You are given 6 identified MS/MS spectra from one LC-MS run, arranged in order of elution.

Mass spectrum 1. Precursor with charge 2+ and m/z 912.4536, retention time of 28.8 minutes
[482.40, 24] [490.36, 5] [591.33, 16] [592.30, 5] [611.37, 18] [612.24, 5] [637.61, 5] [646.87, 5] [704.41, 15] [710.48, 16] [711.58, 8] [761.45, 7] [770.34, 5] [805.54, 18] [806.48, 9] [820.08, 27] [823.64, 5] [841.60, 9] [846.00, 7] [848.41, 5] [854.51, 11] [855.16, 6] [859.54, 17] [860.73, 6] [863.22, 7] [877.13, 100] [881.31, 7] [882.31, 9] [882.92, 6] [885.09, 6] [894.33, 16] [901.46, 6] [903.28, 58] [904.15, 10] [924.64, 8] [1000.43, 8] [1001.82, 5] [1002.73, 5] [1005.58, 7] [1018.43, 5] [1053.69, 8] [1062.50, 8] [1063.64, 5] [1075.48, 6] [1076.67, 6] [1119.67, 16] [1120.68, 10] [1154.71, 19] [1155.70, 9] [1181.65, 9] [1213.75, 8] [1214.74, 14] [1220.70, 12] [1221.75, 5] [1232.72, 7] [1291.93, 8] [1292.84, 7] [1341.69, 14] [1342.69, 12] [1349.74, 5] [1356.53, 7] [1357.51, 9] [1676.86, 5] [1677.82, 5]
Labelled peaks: 482.40 [y4], 611.37 [y5 +E], 710.48 [y6 +V], 823.64 [y7 +I], 924.64 [y8 +T], 1053.69 [y9 +E], 1154.71 [y10 +T], 1291.93 [y11 +H], 761.45 [y13 2+ +TE], 854.51 [y14 2+ +W], 770.34 [b6], 1000.43 [b8 +ET], 1341.69 [b11 +IVE], 805.54 [y7-H2O], 881.31 [b7-H2O], 903.28 [parent-H2O 2+], 612.24 [y5 M+1], 711.58 [y6 M+1], 806.48 [y7-H2O M+1], 1155.70 [y10 M+1], 1292.84 [y11 M+1], 1342.69 [b11 M+1]
Leading candidate: DWTEHTETIVEPLPR isolated at M+1 99%
Calculated monoisotopic mass: 1821.8897 Da | Share of listed intensity explained: 39%

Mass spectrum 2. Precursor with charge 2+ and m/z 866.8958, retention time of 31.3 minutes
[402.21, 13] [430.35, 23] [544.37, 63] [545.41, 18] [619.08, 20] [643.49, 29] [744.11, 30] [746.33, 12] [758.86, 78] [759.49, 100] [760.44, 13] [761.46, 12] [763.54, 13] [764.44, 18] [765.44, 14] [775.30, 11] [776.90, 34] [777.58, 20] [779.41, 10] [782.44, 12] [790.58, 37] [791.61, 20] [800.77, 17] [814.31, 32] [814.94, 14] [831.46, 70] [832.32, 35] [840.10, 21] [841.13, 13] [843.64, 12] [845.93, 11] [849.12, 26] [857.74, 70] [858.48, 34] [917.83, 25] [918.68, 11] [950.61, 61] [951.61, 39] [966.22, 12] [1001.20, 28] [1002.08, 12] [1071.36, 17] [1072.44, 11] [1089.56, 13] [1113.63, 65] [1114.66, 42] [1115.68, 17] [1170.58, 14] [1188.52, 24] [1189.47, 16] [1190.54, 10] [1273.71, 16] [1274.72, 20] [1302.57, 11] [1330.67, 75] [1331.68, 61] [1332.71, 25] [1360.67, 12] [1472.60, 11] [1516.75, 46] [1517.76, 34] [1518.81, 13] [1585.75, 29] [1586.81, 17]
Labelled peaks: 430.35 [y4], 544.37 [y5 +N], 643.49 [y6 +V], 790.58 [y7 +F], 950.61 [y8 +C(cam)], 1113.63 [y9 +Y], 1273.71 [y10 +C(cam)], 1330.67 [y11 +G], 1516.75 [y13 +GE], 758.86 [y13 2+], 402.21 [b4], 782.44 [b7 +GC(cam)Y], 1089.56 [b9 +C(cam)F], 1188.52 [b10 +V], 1302.57 [b11 +N], 1472.60 [b13 +GL], 1585.75 [b14 +L], 1071.36 [b9-H2O], 1170.58 [b10-H2O], 857.74 [parent-H2O 2+], 545.41 [y5 M+1], 791.61 [y7 M+1], 951.61 [y8 M+1], 1114.66 [y9 M+1], 1189.47 [b10 M+1], 1331.68 [y11 M+1], 1517.76 [y13 M+1], 1586.81 [b14 M+1]
Leading candidate: SQGEGC(cam)YC(cam)FVNGLLK isolated at M+1 99%
Calculated monoisotopic mass: 1730.7756 Da | Share of listed intensity explained: 55%

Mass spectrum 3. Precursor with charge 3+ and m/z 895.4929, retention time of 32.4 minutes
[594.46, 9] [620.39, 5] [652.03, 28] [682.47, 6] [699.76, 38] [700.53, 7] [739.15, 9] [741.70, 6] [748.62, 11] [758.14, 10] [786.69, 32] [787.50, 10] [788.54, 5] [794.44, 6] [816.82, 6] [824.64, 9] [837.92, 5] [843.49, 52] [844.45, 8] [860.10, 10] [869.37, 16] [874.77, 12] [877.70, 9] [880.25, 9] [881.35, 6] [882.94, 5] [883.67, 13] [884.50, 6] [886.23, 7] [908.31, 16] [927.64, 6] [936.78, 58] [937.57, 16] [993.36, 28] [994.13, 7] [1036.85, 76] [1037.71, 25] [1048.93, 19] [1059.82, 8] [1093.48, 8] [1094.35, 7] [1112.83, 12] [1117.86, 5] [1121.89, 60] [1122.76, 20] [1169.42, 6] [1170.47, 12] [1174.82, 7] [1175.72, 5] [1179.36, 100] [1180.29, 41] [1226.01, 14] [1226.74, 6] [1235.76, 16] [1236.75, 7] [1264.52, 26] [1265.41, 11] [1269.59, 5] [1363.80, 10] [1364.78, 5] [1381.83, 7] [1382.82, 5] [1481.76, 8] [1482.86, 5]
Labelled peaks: 1117.86 [y10], 1174.82 [y11 +G], 652.03 [y12 2+ +K], 758.14 [y14 2+ +PD], 786.69 [y15 2+ +G], 908.31 [y17 2+ +GW], 936.78 [y18 2+ +G], 993.36 [y19 2+ +I], 1036.85 [y20 2+ +S], 1093.48 [y21 2+ +L], 1121.89 [y22 2+ +G], 1179.36 [y23 2+ +D], 1235.76 [y24 2+ +I], 1264.52 [y25 2+ +G], 843.49 [y25 3+], 699.76 [b8], 1381.83 [b15], 1169.42 [b24 2+], 1226.01 [b25 2+ +L], 1269.59 [b26 2+ +S], 874.77 [y8-H2O], 1170.47 [y23-H2O 2+], 594.46 [b7-H2O], 1363.80 [b15-H2O], 1112.83 [b12 or b23 2+], 1175.72 [y11 M+1], 1364.78 [b15-H2O M+1], 1382.82 [b15 M+1]
Leading candidate: GVGIDGLSIGGWGPDKGPQPHVVLLSK isolated at M+1 98%
Calculated monoisotopic mass: 2682.4493 Da | Share of listed intensity explained: 65%

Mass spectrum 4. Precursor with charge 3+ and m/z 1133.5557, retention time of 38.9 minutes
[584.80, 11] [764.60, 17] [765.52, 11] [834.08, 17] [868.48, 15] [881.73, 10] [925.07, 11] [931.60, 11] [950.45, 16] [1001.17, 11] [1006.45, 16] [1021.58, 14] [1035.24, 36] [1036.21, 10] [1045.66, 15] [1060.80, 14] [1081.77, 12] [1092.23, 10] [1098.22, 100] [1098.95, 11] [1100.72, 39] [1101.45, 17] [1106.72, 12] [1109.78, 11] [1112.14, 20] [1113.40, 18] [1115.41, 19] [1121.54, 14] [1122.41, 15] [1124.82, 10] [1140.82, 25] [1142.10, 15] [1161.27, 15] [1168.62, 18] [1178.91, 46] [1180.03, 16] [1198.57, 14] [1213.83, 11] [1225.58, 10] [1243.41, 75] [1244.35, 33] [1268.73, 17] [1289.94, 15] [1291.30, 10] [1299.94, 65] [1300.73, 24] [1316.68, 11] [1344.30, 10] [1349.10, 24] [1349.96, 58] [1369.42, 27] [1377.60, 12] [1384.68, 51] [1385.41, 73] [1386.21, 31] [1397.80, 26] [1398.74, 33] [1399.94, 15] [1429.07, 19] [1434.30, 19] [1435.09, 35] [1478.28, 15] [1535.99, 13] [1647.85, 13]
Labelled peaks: 868.48 [y17 2+], 1035.24 [y20 2+ +GLY], 1100.72 [y21 2+ +M], 1178.91 [y23 2+ +GV], 1243.41 [y24 2+ +E], 1299.94 [y25 2+ +I], 1349.10 [y26 2+ +V], 1384.68 [y27 2+ +A], 1434.30 [y28 2+ +V], 1198.57 [b12]
Leading candidate: LSENSVAVIEGVMGLYDGHGLETDVGSSAYLSK isolated at M+1 90%
Calculated monoisotopic mass: 3396.6395 Da | Share of listed intensity explained: 27%

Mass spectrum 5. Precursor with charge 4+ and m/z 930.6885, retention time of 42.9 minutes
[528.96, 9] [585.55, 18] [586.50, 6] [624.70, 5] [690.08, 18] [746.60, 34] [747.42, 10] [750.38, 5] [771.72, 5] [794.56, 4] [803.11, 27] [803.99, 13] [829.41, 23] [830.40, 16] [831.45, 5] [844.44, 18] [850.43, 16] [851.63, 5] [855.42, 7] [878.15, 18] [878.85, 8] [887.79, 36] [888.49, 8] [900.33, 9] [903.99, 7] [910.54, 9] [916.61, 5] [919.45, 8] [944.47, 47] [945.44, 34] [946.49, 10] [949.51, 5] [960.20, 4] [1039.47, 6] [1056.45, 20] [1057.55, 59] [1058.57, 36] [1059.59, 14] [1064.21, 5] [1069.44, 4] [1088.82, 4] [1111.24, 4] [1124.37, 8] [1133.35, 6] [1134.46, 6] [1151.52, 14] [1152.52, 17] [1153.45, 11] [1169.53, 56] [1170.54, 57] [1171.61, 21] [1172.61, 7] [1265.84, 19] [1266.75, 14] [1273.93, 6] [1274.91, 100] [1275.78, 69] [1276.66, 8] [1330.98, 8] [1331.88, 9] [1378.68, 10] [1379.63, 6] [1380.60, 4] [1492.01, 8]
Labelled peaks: 829.41 [y7], 944.47 [y8 +D], 1057.55 [y9 +L], 1170.54 [y10 +I], 949.51 [y17 2+], 1088.82 [y19 2+ +DY], 1274.91 [y23 2+], 1056.45 [b10], 1169.53 [b11 +I], 910.54 [b17 2+], 1151.52 [b11-H2O], 1152.52 [b11-NH3 or y10-H2O], 830.40 [y7 M+1], 945.44 [y8 M+1], 1058.57 [y9 M+1], 1171.61 [y10 M+1]
Leading candidate: TASYADDFNAIPGFADYVQDNTGLILDPYFSSTK isolated at M+3 85%; else other 15%
Calculated monoisotopic mass: 3715.7206 Da | Share of listed intensity explained: 49%

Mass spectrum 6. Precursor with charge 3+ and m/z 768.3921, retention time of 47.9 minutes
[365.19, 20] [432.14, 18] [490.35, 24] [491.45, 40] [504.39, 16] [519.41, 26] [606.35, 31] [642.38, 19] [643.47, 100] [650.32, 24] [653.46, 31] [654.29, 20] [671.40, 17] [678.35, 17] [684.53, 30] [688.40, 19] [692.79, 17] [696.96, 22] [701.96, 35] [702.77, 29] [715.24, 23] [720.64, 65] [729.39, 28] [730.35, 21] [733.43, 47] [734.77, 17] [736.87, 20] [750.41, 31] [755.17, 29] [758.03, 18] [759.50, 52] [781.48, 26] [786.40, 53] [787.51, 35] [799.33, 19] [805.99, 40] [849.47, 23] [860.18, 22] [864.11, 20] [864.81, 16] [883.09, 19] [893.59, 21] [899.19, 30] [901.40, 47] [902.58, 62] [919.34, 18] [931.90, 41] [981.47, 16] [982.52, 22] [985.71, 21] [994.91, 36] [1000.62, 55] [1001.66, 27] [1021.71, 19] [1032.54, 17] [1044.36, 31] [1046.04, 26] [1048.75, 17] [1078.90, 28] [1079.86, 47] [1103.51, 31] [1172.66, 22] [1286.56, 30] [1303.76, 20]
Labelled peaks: 432.14 [y4], 519.41 [y5 +S], 729.39 [y7 +PI], 365.19 [y7 2+], 786.40 [y8 +G], 901.40 [y9 +D], 1000.62 [y10 +V], 849.47 [y17 2+], 899.19 [y18 2+ +V], 606.35 [b5], 919.34 [b8 +IAE], 1032.54 [b9 +I], 1103.51 [b10 +A], 1303.76 [b12 +SI], 701.96 [b13 2+ +V], 759.50 [b14 2+ +D], 1078.90 [b21 2+], 982.52 [y10-H2O], 643.47 [b12-H2O 2+], 750.41 [b14-H2O 2+], 692.79 [y14 2+ or b13-H2O 2+], 787.51 [y8 M+1], 1001.66 [y10 M+1]
Leading candidate: DFN(deam)EVIAEIASIVDGPISGEVK 90%
Calculated monoisotopic mass: 2302.1580 Da | Share of listed intensity explained: 41%

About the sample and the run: Sample origin: Eubacterium limosum. Conditions of this sample: strain: ATCC 8486; material: cells; medium: defined medium with 50 mM proline betaine; treatment: growth substrate proline betaine. The digesting enzyme was trypsin. MS/MS acquired on Orbitrap Fusion. Fragment tolerance: 0.5 m/z.